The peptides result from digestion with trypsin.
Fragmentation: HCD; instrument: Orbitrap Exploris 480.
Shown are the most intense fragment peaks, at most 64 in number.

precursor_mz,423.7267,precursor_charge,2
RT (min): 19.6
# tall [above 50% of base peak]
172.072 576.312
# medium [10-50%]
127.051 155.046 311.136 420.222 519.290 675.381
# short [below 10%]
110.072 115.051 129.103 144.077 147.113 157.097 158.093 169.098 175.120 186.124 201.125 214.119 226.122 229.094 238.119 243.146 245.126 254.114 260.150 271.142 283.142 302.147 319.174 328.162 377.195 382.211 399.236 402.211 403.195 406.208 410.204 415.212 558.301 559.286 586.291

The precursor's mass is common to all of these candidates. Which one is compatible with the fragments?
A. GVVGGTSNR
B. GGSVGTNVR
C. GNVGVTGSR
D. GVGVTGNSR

C, that is, GNVGVTGSR. b and y ions matched to peaks: 2 for A, 2 for B, 10 for C and 3 for D.

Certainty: 99%
Marked peaks: 175.120 -> y1, 319.174 -> y3, 420.222 -> y4, 519.290 -> y5, 260.150 -> y5++, 576.312 -> y6, 675.381 -> y7, 172.072 -> b2, 271.142 -> b3, 328.162 -> b4, 158.093 -> y1-NH3, 245.126 -> y2-NH3, 302.147 -> y3-NH3, 402.211 -> y4-H2O, 403.195 -> y4-NH3, 558.301 -> y6-H2O, 559.286 -> y6-NH3, 155.046 -> b2-NH3, 254.114 -> b3-NH3, 311.136 -> b4-NH3, 410.204 -> b5-NH3, 144.077 -> a2, 243.146 -> a3, 415.212 -> p-NH3++, 129.103 -> internal VG-CO, 157.097 -> internal VG, 186.124 -> internal NV-CO, 201.125 -> internal VT, 214.119 -> internal NV